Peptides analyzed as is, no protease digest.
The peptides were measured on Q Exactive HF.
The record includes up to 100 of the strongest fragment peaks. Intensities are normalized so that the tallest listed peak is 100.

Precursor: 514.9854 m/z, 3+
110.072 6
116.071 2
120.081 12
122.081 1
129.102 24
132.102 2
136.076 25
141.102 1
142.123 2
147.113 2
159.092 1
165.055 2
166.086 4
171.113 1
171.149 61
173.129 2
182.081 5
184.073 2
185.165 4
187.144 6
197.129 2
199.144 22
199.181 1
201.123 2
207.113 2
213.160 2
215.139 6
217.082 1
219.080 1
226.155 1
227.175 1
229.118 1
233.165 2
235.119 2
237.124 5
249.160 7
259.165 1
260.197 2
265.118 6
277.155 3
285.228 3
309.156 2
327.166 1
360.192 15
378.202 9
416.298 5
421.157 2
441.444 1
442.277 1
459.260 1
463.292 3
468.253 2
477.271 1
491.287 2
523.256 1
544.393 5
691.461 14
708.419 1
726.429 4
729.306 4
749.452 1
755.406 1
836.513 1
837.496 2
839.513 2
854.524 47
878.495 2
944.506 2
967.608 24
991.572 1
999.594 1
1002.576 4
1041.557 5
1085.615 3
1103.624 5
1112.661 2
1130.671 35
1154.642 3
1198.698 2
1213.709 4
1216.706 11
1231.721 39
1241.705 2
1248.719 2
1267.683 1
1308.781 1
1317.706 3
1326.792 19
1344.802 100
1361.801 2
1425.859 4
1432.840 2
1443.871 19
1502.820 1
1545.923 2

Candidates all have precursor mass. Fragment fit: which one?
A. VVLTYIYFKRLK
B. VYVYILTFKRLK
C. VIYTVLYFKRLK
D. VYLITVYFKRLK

A - VVLTYIYFKRLK.

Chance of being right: 99%
Fragment assignments:
120.08,imm. F
129.10,y1-H2O
136.08,imm. Y
147.11,y1
171.15,a2
185.17,internal VL-CO
187.14,internal LT-CO
197.13,internal LT-H2O
199.14,b2
213.16,internal VL
215.14,internal LT
237.12,internal TY-CO
249.16,internal YI-CO
260.20,y2
265.12,internal TY
277.16,internal YI
360.19,internal LTY-H2O
378.20,internal LTY
416.30,y3
477.27,internal VLTY
491.29,internal LTYI
544.39,y4
691.46,y5
837.50,y6-NH3
854.52,y6
967.61,y7
1130.67,y8
1213.71,y9-H2O
1231.72,y9
1326.79,y10-H2O
1344.80,y10
1425.86,y11-H2O
1443.87,y11